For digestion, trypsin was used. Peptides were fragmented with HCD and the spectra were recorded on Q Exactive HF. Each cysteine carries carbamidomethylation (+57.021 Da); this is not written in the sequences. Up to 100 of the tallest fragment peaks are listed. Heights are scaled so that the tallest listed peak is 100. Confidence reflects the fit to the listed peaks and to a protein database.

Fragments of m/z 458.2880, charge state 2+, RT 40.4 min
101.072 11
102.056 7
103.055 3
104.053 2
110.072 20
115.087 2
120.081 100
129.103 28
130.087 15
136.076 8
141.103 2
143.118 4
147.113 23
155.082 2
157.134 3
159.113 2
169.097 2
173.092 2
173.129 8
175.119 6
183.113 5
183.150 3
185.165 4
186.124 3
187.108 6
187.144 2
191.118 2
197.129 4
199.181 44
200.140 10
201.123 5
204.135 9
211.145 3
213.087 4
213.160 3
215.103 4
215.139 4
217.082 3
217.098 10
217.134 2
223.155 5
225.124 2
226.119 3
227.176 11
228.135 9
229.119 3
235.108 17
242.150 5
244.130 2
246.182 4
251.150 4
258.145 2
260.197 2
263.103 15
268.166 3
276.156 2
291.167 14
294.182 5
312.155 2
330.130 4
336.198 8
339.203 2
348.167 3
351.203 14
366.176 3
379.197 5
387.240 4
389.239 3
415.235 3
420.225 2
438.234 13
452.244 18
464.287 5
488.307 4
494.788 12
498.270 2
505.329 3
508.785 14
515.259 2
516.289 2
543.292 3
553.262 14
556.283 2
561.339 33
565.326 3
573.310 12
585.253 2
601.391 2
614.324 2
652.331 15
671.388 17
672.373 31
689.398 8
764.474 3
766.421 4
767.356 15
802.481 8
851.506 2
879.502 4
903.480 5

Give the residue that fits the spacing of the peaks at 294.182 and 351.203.
The interval measures 57.021 and matches glycine (G), residue mass 57.021.

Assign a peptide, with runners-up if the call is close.
1. IIQPIGFK (0.99)

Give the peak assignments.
[(101.07, "imm Q"), (120.08, "imm F"), (129.10, "y(1)-18"), (130.09, "y(1)-17"), (147.11, "y(1)"), (199.18, "a(2)"), (227.18, "b(2)"), (268.17, "int(PIG)"), (294.18, "y(2)"), (339.20, "int(IQP)"), (351.20, "y(3)"), (415.24, "int(PIGF)"), (464.29, "y(4)"), (561.34, "y(5)"), (672.37, "y(6)-17"), (689.40, "y(6)"), (802.48, "y(7)")]

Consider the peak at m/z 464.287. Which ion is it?
Ion y(4) is the peak at m/z 464.287: the last 4 residues (IGFK), charge 1+.

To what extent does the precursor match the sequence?
Referenced to the computed m/z of 458.2867, the error is +2.7 ppm.

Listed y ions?
y1, y2, y3, y4, y5, y6 and y7.

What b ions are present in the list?
b2.